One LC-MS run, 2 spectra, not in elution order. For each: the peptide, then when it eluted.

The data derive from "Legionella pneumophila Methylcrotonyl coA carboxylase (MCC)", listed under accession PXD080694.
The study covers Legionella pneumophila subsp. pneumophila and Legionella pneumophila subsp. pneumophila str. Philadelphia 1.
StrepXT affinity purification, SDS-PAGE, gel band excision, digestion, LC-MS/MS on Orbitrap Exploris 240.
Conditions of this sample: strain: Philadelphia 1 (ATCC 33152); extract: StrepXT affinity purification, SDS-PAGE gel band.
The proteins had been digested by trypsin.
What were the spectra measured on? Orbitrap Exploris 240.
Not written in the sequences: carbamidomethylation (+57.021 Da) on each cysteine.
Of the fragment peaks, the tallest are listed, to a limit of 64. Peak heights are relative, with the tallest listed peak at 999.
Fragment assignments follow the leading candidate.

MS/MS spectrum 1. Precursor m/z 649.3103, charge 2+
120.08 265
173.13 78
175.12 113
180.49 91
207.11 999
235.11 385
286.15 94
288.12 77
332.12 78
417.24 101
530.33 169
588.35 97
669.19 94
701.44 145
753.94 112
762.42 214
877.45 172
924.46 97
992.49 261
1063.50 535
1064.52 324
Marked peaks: 175.12 -> y1; 417.24 -> y3; 530.33 -> y4; 762.42 -> y6; 877.45 -> y7; 1063.50 -> y9; 235.11 -> b2; 207.11 -> a2; 120.08 -> Imm-F
Putative peptide: SFADDTMIIER
Assignment confidence: 99%
Other possibilities: none found
Elution time: 42.0 minutes

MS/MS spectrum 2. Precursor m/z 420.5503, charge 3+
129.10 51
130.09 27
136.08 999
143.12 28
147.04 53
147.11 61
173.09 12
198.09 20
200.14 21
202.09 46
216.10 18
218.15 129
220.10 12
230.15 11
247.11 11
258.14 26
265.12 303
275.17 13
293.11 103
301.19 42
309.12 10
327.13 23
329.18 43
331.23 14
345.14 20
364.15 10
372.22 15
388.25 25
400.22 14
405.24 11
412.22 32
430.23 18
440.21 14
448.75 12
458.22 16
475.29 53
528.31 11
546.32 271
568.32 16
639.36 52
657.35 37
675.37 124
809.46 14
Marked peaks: 147.11 -> y1; 218.15 -> y2; 275.17 -> y3; 412.22 -> y4; 568.32 -> y5; 639.36 -> y6; 809.46 -> y8; 405.24 -> y8++; 448.75 -> y9++; 293.11 -> b2; 364.15 -> b3; 129.10 -> y1-H2O; 130.09 -> y1-NH3; 200.14 -> y2-H2O; 258.14 -> y3-NH3; 265.12 -> a2; 198.09 -> internal ASG-H2O; 216.10 -> internal ASG; 329.18 -> internal ASGI; 345.14 -> internal EASG; 136.08 -> Imm-Y
Putative peptide: YEASGIAK[Formyl]HGAK
Assignment confidence: 90%
Other possibilities: none found
Elution time: 19.6 minutes